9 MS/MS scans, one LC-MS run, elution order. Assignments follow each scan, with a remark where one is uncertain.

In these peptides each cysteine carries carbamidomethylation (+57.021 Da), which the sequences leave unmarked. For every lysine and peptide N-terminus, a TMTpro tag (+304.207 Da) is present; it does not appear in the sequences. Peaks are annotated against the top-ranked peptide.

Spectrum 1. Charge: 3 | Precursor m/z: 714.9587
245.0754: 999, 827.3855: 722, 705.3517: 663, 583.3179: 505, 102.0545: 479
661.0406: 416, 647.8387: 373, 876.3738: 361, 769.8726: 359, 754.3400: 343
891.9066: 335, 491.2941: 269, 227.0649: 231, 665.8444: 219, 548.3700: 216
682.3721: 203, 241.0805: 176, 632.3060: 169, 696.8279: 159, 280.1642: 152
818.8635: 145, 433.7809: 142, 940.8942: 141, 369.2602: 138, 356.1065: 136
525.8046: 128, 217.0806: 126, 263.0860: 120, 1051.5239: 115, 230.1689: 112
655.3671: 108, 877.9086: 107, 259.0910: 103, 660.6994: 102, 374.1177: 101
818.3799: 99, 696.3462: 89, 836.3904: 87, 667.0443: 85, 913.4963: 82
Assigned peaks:
263.0860	y2
369.2602	b1^2+
433.7809	b2^2+
491.2941	b3^2+
632.3060	b5^2+
696.8279	b6^2+
754.3400	b7^2+
818.8635	b8^2+
876.3738	b9^2+
940.8942	b10^2+
245.0754	y2-H2O
374.1177	y3-H2O
525.8046	b4-H3PO4^2+
583.3179	b5-H3PO4^2+
647.8387	b6-H3PO4^2+
705.3517	b7-H3PO4^2+
769.8726	b8-H3PO4^2+
827.3855	b9-H3PO4^2+
891.9066	b10-H3PO4^2+
241.0805	int EE-H2O
259.0910	int EE
102.0545	Imm-E
Candidates, best first:
- KEDS(ph)DEDEDEED, probability 0.99
PTMs: phosphorylation on S4 | Chemical formula: C70[13C]14H130N15[15N]4O43P

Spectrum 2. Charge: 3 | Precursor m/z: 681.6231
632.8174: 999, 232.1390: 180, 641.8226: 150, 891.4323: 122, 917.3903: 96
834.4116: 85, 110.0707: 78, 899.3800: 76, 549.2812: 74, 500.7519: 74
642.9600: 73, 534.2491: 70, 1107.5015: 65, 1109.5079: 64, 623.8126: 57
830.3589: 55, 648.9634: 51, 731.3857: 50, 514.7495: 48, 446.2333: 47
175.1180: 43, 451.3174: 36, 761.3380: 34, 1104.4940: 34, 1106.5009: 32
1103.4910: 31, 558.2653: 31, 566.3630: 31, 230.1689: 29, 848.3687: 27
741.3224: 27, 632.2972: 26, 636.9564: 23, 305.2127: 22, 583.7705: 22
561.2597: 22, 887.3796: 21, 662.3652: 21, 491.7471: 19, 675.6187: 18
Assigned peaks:
175.1180	y1
232.1390	y2
446.2333	y4
561.2597	y5
632.2972	y6
761.3380	y7
549.2812	b2
662.3652	b3
834.4116	b5
891.4323	b6
514.7495	b7^2+
558.2653	b8^2+
830.3589	y8-H3PO4
917.3903	y9-H3PO4
648.9634	precursor-H3PO4^3+
675.6187	precursor-H2O^3+
110.0707	Imm-H
305.2127	whole tag
Candidates, best first:
- EDIGDGHSS(ph)EADVDGR, probability 0.70
- EDIGDGHS(ph)SEADVDGR, probability 0.30
The site of the modification is ambiguous.

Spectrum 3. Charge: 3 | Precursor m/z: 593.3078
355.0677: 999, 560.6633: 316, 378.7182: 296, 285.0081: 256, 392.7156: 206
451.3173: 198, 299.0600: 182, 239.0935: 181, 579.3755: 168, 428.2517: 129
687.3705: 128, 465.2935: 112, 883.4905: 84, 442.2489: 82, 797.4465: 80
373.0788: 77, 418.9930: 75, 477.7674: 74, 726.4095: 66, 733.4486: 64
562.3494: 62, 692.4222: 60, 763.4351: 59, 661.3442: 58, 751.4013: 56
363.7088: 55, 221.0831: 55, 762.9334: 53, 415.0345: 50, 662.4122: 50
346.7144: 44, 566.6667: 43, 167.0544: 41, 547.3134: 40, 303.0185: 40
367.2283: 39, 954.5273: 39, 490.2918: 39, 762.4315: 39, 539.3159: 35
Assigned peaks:
451.3173	y1
579.3755	y2
726.4095	y3
363.7088	y3^2+
797.4465	y4
490.2918	b2
547.3134	b3
562.3494	y2-NH3
662.4122	y3-CH4SO
733.4486	y4-CH4SO
687.3705	b5-H3PO4
883.4905	b7-H3PO4
954.5273	b8-H3PO4
Candidates, best first:
- GQGAS(ph)PVAM(ox)QK, probability 0.99
PTMs: phosphorylation on S5 and oxidation on M9 | Chemical formula: C60[13C]14H127N16[15N]4O25PS

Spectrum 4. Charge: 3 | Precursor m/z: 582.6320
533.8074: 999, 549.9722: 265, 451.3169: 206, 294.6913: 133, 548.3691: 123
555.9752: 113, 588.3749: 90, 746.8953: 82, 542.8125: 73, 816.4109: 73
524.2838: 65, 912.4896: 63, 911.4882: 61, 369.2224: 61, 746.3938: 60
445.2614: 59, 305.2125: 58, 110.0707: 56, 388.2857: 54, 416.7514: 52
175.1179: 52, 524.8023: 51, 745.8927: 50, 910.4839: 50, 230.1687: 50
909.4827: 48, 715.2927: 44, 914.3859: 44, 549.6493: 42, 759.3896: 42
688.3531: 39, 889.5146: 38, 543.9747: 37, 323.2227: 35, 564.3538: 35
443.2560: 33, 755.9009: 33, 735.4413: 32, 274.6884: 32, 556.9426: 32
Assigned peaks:
451.3169	y1
588.3749	y2
294.6913	y2^2+
735.4413	y3
416.7514	y4^2+
889.5146	y5
445.2614	y5^2+
715.2927	b4
914.3859	b7
688.3531	b5-H3PO4
759.3896	b6-H3PO4
816.4109	b7-H3PO4
549.9722	precursor-H3PO4^3+
110.0707	Imm-H
305.2125	whole tag
Candidates, best first:
- GS(ph)GEAAGPFHK, probability 0.90
PTMs: phosphorylation on S2 | Chemical formula: C62[13C]14H119N16[15N]4O24P

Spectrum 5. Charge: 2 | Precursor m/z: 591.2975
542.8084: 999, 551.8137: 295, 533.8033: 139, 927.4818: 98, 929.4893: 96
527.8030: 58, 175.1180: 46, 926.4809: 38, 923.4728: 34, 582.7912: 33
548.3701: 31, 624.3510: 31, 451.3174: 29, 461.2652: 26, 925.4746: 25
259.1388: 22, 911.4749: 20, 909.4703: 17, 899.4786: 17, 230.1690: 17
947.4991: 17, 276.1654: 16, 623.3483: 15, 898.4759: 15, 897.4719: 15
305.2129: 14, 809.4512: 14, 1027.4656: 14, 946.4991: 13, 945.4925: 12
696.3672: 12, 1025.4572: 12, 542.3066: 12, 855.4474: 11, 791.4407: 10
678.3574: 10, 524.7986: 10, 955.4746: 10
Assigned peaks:
175.1180	y1
276.1654	y2
623.3483	y5
259.1388	y2-NH3
461.2652	b2-H3PO4
542.3066	precursor-H3PO4^2+
582.7912	precursor-NH3^2+
305.2129	whole tag
Candidates, best first:
- S(ph)SFSITR, probability 0.35
- SS(ph)FSITR, probability 0.25
- anything else, probability 0.40
The site of the modification is ambiguous.

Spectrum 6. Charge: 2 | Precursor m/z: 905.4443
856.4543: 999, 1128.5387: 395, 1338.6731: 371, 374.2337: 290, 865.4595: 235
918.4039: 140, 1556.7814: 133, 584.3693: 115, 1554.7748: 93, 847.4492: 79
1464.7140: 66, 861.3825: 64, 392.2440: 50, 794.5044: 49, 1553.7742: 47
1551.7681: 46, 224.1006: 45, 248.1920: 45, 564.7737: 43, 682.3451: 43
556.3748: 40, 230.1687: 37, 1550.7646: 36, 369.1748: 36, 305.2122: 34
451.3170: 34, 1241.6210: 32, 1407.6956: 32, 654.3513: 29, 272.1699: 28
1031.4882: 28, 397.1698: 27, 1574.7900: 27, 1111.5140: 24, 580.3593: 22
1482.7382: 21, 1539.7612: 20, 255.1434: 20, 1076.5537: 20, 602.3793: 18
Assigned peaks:
272.1699	y2
861.3825	y8
918.4039	y9
1031.4882	y10
1128.5387	y11
564.7737	y11^2+
1241.6210	y12
1338.6731	y13
682.3451	b3
255.1434	y2-NH3
1111.5140	y11-NH3
584.3693	b3-H3PO4
794.5044	b5-H3PO4
654.3513	a3
856.4543	precursor-H3PO4^2+
305.2122	whole tag
Candidates, best first:
- S(ph)PLPIGPSSCASPR, probability 0.99
PTMs: phosphorylation on S1 | Chemical formula: C68[13C]7H126N19[15N]2O26PS

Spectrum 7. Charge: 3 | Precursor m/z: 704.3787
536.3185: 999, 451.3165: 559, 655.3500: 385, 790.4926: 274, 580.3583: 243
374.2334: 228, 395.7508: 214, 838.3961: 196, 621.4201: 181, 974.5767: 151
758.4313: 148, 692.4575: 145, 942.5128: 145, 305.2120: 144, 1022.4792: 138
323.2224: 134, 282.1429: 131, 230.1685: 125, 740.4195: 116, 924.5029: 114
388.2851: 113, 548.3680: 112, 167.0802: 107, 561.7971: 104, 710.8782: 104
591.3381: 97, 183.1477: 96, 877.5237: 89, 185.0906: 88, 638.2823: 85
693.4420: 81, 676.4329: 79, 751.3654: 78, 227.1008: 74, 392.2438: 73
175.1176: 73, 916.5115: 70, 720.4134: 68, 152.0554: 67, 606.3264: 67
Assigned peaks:
451.3165	y1
580.3583	y2
693.4420	y3
790.4926	y4
395.7508	y4^2+
877.5237	y5
974.5767	y6
536.3185	y7^2+
638.2823	b3-H2O
751.3654	b4-H2O
758.4313	b5-H3PO4
838.3961	b5-H2O
942.5128	b7-H3PO4
1022.4792	b7-H2O
167.0802	int PS-H2O
185.0906	int PS
282.1429	int PSP
305.2120	whole tag
Candidates, best first:
- S(ph)PSLSPSPPSPIEK, probability 0.85
- SPS(ph)LSPSPPSPIEK, probability 0.05
- SPS(ph)LSPSPPSPLEK, probability 0.05
PTMs: phosphorylation on S1 | Chemical formula: C79[13C]14H154N17[15N]4O31P

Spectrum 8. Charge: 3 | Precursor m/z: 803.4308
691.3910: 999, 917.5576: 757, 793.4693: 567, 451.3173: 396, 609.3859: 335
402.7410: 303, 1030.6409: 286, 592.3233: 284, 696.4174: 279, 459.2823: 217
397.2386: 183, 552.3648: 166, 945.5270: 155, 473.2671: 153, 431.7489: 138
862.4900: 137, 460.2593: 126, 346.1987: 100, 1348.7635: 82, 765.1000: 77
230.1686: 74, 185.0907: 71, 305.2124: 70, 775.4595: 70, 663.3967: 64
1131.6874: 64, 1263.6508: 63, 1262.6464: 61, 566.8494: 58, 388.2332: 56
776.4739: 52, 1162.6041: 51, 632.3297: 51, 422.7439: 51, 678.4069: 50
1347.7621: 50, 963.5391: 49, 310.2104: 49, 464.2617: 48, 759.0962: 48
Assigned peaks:
451.3173	y1
552.3648	y2
609.3859	y3
696.4174	y4
793.4693	y5
397.2386	y5^2+
592.3233	b3
691.3910	b4
917.5576	b6
1030.6409	b7
1131.6874	b8
1347.7621	b10
678.4069	y4-H2O
775.4595	y5-H2O
388.2332	y5-H2O^2+
862.4900	y6-H3PO4
431.7489	y6-H3PO4^2+
963.5391	y7-H3PO4
663.3967	a4
185.0907	int PS
305.2124	whole tag
1348.7635	b10 iso1
Candidates, best first:
- GTEVIIITTDTS(ph)PSGTK, probability 0.98
PTMs: phosphorylation on S12 | Chemical formula: C89[13C]14H177N20[15N]4O38P

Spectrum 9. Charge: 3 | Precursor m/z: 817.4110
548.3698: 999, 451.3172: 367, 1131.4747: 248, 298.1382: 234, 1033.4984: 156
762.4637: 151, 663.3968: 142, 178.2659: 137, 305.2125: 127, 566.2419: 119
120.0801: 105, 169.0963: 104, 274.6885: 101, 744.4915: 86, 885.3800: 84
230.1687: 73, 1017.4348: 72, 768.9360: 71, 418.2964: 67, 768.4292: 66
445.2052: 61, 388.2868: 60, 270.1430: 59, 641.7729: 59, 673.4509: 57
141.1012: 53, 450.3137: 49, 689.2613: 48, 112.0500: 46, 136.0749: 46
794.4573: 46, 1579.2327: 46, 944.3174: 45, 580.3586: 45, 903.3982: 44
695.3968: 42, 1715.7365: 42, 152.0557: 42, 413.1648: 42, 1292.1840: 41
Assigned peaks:
451.3172	y1
548.3698	y2
274.6885	y2^2+
663.3968	y3
762.4637	y4
689.2613	b3
903.3982	b5
1017.4348	b6
1131.4747	b7
885.3800	b5-H2O
1033.4984	b7-H3PO4
141.1012	int PA-CO
169.0963	int PA
298.1382	int PAE
445.2052	int PAEF
120.0801	Imm-F
305.2125	whole tag
Candidates, best first:
- S(ph)GCTINNPAEFIVDPK, probability 0.90
PTMs: phosphorylation on S1 | Chemical formula: C92[13C]14H171N22[15N]4O35PS

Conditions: Experimental condition: fraction: 1. Protein digestion was performed with trypsin. Fragment ions were generated by HCD.